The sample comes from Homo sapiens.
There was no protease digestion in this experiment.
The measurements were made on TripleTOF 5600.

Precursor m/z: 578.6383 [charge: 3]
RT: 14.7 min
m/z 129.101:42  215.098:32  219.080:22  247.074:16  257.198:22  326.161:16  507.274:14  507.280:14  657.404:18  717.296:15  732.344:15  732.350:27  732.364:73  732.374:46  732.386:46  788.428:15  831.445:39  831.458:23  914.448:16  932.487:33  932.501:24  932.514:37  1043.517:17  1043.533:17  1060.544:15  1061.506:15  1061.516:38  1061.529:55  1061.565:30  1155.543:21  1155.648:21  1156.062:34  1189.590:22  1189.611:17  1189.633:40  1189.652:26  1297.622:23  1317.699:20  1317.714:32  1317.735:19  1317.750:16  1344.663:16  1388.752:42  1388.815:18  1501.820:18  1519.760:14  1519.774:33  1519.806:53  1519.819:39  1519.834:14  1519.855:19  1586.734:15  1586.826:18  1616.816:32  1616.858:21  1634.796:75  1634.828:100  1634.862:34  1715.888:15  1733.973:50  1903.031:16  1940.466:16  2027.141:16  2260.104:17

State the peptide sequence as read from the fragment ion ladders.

The 3+ precursor ion, m/z 578.6383, has neutral mass 1732.893 Da.

The y series is read from the C-terminus and starts from water plus a proton (19.018):
y 732.364: +713.346 = unidentified residues
y 831.445: +99.081 = V
y 932.487: +101.042 = T
y 1061.529: +129.042 = E
y 1189.611: +128.082 = K
y 1317.714: +128.103 = K
y 1388.752: +71.038 = A
y 1519.806: +131.054 = M
y 1634.828: +115.022 = D
Last y ion to MH+: 99.07 = V

Sequence with mass gaps: VDMAKKETV[713.346 Da].

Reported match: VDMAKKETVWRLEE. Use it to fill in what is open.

- WRLEE: calculated 713.350, observed 713.346
Whole peptide: calculated 1732.882 Da, measured 1732.893.

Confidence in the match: 99%
Ion assignments: y5 = 732.364, y6 = 831.445, y7 = 932.487, y8-18 = 1043.517, y8 = 1061.529, y9 = 1189.611, y10 = 1317.714, y11 = 1388.752, y12 = 1519.806, b13 = 1586.826, y13-18 = 1616.816, y13 = 1634.828